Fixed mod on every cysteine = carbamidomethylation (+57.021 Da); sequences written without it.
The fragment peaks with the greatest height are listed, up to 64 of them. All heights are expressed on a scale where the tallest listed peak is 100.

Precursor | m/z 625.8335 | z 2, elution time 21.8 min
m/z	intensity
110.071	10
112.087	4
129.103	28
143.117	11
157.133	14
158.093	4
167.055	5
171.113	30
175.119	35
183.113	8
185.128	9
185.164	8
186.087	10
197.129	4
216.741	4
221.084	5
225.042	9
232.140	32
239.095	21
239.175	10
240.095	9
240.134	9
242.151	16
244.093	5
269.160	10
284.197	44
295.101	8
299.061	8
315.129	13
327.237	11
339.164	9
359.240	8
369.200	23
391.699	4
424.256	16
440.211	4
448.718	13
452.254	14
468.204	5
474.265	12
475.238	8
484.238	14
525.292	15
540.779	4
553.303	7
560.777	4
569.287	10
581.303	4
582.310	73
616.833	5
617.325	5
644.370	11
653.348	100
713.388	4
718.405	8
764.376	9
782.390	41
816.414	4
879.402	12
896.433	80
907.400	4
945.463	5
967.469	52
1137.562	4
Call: LGLANEAGGVHGR (confidence 99%)
Formula: C52H87N19O17
Backbone bonds with an ion: 11 of 12
Protein's organism: Frankia alni
Neutral mass: 1249.652 Da
Order not fixed by the main ion series: G9-V10
Fragment matches: 110.071 = imm(H); 112.087 = imm(R-NH3); 143.117 = a(2); 157.133 = internal LA-CO; 158.093 = y(1)-NH3; 171.113 = b(2); 175.119 = y(1); 185.128 = internal LA; 186.087 = internal AN; 232.140 = y(2); 242.151 = internal GLA; 244.093 = internal NE; 284.197 = b(3); 315.129 = internal ANE; 369.200 = y(3); 391.699 = y(8) 2+; 440.211 = y(9)-NH3 2+; 448.718 = y(9) 2+; 452.254 = b(5)-NH3; 475.238 = y(10)-H2O 2+; 484.238 = y(10) 2+; 525.292 = y(5); 540.779 = y(11) 2+; 560.777 = y(12)-NH3 2+; 569.287 = y(12) 2+; 582.310 = y(6); 616.833 = p-H2O 2+; 617.325 = p-NH3 2+; 653.348 = y(7); 764.376 = y(8)-H2O; 782.390 = y(8); 879.402 = y(9)-NH3; 896.433 = y(9); 967.469 = y(10)

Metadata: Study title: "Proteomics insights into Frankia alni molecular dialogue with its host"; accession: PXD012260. This one is from Frankia alni ACN14a. Conditions of this sample: strain: ACN14a. Peptides were produced with trypsin as the protease. What were the spectra measured on? Q Exactive.